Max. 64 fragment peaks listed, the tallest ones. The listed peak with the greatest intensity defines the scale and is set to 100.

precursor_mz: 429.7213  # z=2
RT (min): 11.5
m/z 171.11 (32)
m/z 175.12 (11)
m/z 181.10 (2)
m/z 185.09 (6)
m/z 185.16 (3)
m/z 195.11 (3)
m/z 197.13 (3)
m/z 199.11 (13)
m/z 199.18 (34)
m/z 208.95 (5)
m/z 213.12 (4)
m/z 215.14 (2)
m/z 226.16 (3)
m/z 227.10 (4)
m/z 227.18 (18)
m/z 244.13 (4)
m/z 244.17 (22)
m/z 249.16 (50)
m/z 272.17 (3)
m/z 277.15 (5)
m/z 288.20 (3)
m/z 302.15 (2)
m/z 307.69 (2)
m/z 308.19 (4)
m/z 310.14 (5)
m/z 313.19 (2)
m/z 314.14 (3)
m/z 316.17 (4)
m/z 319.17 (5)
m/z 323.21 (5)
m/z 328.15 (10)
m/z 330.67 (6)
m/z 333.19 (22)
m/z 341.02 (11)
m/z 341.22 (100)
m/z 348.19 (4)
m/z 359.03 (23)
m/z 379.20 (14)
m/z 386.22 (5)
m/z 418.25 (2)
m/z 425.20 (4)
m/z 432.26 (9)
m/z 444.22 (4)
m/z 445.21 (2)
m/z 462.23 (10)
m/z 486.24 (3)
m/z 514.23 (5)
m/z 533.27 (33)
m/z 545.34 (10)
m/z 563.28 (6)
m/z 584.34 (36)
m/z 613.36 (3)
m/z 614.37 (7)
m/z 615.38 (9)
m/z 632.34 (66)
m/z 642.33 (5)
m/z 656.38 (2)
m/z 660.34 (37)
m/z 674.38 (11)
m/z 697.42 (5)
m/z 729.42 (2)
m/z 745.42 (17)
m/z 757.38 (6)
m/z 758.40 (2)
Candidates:
1. TPPTEWK | 95%
PTMs: none; Calculated monoisotopic mass: 857.4283 Da; Bonds covered: 5 of 6; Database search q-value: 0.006; Protein match: 5'-nucleotidase, cytosolic IB (NT5C1B, M3YQF0); Residues: 258-264; Precursor neutral mass: 857.428 Da
Marked peaks: [(171.11, "a2"), (181.10, "b2-H2O"), (199.11, "b2"), (310.14, "internal-PTE-H2O"), (316.17, "y2-NH3"), (328.15, "internal-PTE"), (330.67, "y5 2+"), (333.19, "y2"), (379.20, "y6 2+"), (425.20, "internal-PPTE"), (444.22, "y3-H2O"), (445.21, "y3-NH3"), (462.23, "y3"), (514.23, "internal-PTEW"), (563.28, "y4"), (642.33, "y5-H2O"), (660.34, "y5"), (757.38, "y6")]
Probable co-eluting peptide: SPEIISGR [z=2] - y1 175.12, b2 185.09, b3 314.14, y3 319.17, y4 432.26, y5 545.34, y6 674.38

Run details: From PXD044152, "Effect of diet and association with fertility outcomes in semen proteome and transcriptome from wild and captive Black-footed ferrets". Taxonomy: Mustela nigripes. The sample: material: semen (pooled by diet group); method: C18 nanoLC 60 min, Orbitrap Exploris 480, data-dependent acquisition. The proteins had been digested by trypsin.